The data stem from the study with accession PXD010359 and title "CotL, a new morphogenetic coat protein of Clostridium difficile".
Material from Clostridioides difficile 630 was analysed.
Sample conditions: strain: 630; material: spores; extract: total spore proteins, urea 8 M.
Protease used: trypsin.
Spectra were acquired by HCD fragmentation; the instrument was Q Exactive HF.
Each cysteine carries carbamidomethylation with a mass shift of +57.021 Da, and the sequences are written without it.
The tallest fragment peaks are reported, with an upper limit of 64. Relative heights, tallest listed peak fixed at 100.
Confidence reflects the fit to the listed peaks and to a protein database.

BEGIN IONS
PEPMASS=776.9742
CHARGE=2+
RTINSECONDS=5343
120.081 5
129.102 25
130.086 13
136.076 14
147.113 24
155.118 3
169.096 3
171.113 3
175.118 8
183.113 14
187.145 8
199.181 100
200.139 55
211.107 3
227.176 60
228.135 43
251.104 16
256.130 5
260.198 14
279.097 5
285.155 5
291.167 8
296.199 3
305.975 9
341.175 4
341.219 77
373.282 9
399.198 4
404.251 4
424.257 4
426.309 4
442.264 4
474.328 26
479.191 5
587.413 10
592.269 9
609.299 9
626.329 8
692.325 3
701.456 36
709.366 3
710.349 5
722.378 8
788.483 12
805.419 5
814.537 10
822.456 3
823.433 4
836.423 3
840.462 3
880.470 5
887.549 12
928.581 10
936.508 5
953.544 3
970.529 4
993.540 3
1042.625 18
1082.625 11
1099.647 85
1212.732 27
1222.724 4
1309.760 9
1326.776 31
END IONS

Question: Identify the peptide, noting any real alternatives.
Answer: IINLGNNINLTLIK
Posterior probability: 99%

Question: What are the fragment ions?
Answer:
* 129.102 = y1-H2O+
* 130.086 = y1-NH3+
* 147.113 = y1+
* 171.113 = int. LG
* 199.181 = a2+
* 200.139 = int. IN-CO
* 227.176 = b2+
* 228.135 = int. IN
* 260.198 = y2+
* 285.155 = int. NLG
* 341.219 = b3+
* 373.282 = y3+
* 399.198 = int. NLGN
* 442.264 = int. INLT
* 474.328 = y4+
* 587.413 = y5+
* 701.456 = y6+
* 722.378 = b7-NH3+
* 814.537 = y7+
* 928.581 = y8+
* 1042.625 = y9+
* 1082.625 = y10-NH3+
* 1099.647 = y10+
* 1212.732 = y11+
* 1309.760 = y12-NH3+
* 1326.776 = y12+

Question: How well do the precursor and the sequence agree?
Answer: Since the calculated m/z is 776.9747, the error works out to -0.6 ppm.

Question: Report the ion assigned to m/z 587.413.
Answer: m/z 587.413 is y5+: the last 5 residues (LTLIK), charge 1+.

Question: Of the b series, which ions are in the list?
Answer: b2 and b3.